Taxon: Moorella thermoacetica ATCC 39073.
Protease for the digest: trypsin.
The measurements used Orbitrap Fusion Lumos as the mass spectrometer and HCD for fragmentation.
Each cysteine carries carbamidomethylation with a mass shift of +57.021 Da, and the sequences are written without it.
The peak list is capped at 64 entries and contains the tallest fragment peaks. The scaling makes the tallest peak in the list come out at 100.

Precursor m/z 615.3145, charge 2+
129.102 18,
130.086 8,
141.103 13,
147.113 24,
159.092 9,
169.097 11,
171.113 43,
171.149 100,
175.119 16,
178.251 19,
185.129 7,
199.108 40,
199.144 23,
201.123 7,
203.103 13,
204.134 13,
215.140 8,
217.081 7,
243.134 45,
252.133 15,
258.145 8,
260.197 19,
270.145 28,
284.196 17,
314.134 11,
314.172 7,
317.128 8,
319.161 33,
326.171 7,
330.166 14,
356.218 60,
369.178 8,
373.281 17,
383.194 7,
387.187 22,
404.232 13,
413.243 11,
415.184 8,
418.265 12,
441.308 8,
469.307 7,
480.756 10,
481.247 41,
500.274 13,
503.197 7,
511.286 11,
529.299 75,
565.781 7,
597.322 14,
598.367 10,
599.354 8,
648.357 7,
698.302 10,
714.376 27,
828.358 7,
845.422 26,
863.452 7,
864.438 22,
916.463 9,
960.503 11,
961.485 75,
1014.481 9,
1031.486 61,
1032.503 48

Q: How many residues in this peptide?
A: Number of residues: 12.

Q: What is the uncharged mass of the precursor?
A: M = (m/z − 1.00728) × 2 = 1228.614 Da.

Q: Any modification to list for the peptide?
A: Yes, specifically deamidation on N3.

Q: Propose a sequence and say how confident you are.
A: VVN(+0.98)AMGQPIDGK, very high

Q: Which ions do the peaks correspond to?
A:
y(1)-H2O 129.102
y(1)-NH3 130.086
y(1) 147.113
a(2) 171.149
b(2) 199.144
y(2) 204.134
b(3) 314.172
int(MGQ) 317.128
y(3) 319.161
int(PID) 326.171
int(PIDG) 383.194
y(5)-H2O 511.286
y(5) 529.299
y(11)²⁺ 565.781
y(7) 714.376
y(8) 845.422
y(9) 916.463
y(10) 1031.486

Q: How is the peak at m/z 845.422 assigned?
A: The peak at m/z 845.422 is y(8): the last 8 residues (MGQPIDGK), charge 1+.

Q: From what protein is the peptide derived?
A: ATP synthase subunit alpha (atpA, Q2RFX7), residues 107 to 118 (not unique: other genes encoding it, 1).

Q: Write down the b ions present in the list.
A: b2 and b3.